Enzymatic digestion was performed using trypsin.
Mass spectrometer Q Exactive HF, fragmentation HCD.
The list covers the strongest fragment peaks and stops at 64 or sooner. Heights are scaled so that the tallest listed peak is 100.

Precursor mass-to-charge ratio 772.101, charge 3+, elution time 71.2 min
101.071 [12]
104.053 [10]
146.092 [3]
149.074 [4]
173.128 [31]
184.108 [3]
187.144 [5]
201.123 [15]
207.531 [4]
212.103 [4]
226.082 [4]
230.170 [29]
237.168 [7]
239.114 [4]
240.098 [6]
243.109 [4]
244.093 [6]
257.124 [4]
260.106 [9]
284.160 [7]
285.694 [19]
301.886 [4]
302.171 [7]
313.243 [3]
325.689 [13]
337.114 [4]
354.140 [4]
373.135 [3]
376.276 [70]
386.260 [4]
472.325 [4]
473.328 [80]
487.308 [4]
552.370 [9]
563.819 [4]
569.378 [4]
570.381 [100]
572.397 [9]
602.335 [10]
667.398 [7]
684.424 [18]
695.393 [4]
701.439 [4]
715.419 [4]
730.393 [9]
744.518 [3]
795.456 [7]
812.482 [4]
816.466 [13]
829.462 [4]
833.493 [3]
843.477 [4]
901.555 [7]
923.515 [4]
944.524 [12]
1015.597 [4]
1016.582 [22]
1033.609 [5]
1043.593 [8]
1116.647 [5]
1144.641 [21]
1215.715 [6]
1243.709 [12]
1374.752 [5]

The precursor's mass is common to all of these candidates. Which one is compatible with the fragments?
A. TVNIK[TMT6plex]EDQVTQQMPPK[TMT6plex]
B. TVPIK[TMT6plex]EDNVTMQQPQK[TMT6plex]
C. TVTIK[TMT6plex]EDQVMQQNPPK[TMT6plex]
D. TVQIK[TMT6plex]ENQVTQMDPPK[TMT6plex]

Best fit: C

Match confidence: confident, 99%
Labelled peaks: 101.071 (immonium Q) | 104.053 (immonium M) | 173.128 (a2) | 184.108 (int(NP-CO)) | 201.123 (b2) | 212.103 (int(NP)) | 230.170 (intact tag) | 237.168 (y2++) | 243.109 (int(QN)) | 244.093 (int(DQ)) | 257.124 (int(QQ)) | 260.106 (int(MQ)) | 284.160 (b3-H2O) | 285.694 (y3++) | 302.171 (b3) | 373.135 (int(EDQ)) | 376.276 (y1) | 473.328 (y2) | 487.308 (int(K[TMT6plex]E)) | 552.370 (y3-H2O) | 563.819 (b8-H2O++) | 570.381 (y3) | 572.397 (int(TIK[TMT6plex])) | 602.335 (int(K[TMT6plex]ED)) | 667.398 (y4-NH3) | 684.424 (y4) | 701.439 (int(TIK[TMT6plex]E)) | 715.419 (int(IK[TMT6plex]ED)) | 730.393 (int(K[TMT6plex]EDQ)) | 795.456 (y5-NH3) | 812.482 (y5) | 901.555 (b6) | 923.515 (y6-NH3) | 1016.582 (b7) | 1116.647 (a8) | 1144.641 (b8) | 1215.715 (a9) | 1243.709 (b9) | 1374.752 (b10)